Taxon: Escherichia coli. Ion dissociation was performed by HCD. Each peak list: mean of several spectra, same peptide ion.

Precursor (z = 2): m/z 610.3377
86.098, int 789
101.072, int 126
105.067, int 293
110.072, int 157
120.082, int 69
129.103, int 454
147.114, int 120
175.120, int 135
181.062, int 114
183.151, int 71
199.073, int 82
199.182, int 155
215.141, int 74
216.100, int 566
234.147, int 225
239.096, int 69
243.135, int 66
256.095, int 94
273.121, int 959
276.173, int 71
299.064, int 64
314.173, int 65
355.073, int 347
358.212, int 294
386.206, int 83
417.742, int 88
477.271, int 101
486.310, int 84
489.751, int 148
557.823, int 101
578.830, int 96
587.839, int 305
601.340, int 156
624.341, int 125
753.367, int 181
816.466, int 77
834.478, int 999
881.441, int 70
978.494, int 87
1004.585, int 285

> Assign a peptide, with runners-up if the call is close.
* SQGLPLFKDSK [99%]

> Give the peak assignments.
immonium L/I (86.098), immonium Q (101.072), immonium F (120.082), y(1)-18 (129.103), y(1) (147.114), b(2)-17 (199.073), b(2) (216.100), y(2) (234.147), b(3)-17 (256.095), b(3) (273.121), int. FK (276.173), a(4) (358.212), b(4) (386.206), y(7)^2+ (417.742), y(4) (477.271), int. PLFK (486.310), y(10)-18^2+ (557.823), parent-18^2+ (601.340), y(5) (624.341), y(7)-18 (816.466), y(7) (834.478), y(9) (1004.585)